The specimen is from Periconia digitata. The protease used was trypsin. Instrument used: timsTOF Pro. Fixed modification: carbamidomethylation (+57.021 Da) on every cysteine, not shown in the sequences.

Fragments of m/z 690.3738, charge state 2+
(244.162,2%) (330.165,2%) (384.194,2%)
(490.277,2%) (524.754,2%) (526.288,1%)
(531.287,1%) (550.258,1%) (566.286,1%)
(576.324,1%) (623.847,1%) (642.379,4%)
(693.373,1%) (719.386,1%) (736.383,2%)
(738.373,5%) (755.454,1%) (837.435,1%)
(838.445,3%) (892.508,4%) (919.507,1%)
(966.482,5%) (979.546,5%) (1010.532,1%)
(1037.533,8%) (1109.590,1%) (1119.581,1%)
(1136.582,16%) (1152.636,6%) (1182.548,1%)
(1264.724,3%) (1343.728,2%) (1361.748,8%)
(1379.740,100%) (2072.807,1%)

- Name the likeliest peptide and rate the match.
  DLTASHIVEAVPK
Chance of being right: 99%

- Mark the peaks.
  y2 at 244.162, y6 at 642.379, y7 at 755.454, y8 at 892.508, y9 at 979.546, y9^2+ at 490.277, y11^2+ at 576.324, y12 at 1264.724, b3 at 330.165, b7 at 738.373, b8 at 837.435, b9 at 966.482, b10 at 1037.533, b11 at 1136.582, y5-NH3 at 526.288, y12-H2O^2+ at 623.847, parent at 1379.740

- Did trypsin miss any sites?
  No missed cleavages.

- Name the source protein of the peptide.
  Vacuolar transporter chaperone complex subunit 4 (PDIGIT_LOCUS8350, A0A9W4XRW0), residues 443 to 455.

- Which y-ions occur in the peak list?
  y2, y6, y7, y8, y9, y11 and y12.